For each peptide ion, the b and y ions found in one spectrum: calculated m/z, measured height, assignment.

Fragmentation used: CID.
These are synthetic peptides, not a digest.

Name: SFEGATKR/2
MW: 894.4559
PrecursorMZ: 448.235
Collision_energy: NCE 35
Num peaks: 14
175.119 11 y1
235.108 41 b2
266.664 6 y5^2+
303.214 7 y2
331.185 32 y6^2+
364.150 20 b3
404.262 38 y3
421.172 8 b4
475.299 12 y4
492.209 1 b5
532.320 98 y5
593.257 2 b6
661.363 100 y6
721.352 2 b7

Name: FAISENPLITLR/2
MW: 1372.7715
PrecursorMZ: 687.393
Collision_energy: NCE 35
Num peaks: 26
219.113 10 b2
288.203 9 y2
332.197 11 b3
356.739 1 y6^2+
389.251 96 y3
413.761 2 y7^2+
419.229 7 b4
478.282 2 y8^2+
502.335 26 y4
521.798 3 y9^2+
548.271 16 b5
578.340 91 y10^2+
613.859 7 y11^2+
615.419 6 y5
662.314 30 b6
712.472 100 y6
759.367 2 b7
826.515 79 y7
872.451 14 b8
955.557 37 y8
985.535 50 b9
1042.589 100 y9
1086.583 7 b10
1155.673 17 y10
1199.667 5 b11
1226.710 3 y11

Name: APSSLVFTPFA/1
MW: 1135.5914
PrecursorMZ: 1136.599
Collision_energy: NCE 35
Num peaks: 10
334.176 8 y3
456.245 12 b5
555.314 38 b6
681.361 4 y6
702.382 38 b7
794.445 10 y7
803.430 100 b8
900.483 6 b9
968.509 4 y9
1047.551 35 b10